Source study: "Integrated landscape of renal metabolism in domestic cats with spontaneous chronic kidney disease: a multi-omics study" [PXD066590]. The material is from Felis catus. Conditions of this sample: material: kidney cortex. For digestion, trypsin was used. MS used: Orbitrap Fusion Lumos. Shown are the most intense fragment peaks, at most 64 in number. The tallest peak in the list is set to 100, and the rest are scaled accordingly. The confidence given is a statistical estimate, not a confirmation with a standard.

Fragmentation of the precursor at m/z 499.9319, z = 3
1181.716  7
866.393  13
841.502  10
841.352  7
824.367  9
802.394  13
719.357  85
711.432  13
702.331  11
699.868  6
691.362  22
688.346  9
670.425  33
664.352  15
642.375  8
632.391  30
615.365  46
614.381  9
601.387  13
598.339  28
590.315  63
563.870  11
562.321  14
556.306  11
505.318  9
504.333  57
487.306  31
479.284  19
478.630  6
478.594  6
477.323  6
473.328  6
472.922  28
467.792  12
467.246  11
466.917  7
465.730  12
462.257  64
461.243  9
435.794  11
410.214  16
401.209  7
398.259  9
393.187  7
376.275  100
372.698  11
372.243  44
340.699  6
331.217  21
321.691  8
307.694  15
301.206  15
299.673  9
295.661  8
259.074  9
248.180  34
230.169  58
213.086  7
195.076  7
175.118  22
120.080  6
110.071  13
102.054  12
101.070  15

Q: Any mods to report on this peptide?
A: Yes. Present: a TMT 6/10/11-plex tag on the N-terminus, oxidation on M5 and a TMT 6/10/11-plex tag on K8.

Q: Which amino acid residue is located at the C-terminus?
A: Residue: lysine (K).

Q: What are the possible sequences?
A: [TMT6plex]-TMQEM[Oxidation]QQK[TMT6plex] [secure]

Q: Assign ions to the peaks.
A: 376.275 -> y1; 504.333 -> y2; 632.391 -> y3; 331.217 -> b1; 462.257 -> b2; 590.315 -> b3; 719.357 -> b4; 866.393 -> b5; 487.306 -> y2-NH3; 614.381 -> y3-H2O; 615.365 -> y3-NH3; 702.331 -> b4-NH3; 802.394 -> b5-CH4SO; 562.321 -> a3; 691.362 -> a4; 101.070 -> imm Q; 102.054 -> imm E; 230.169 -> cleaved tag

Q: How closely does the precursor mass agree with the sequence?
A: m/z (calc) = 499.9317; error = +0.4 ppm.

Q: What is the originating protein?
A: Actinin alpha 4 (ACTN4, A0ABI8AA22), residues 437 to 444.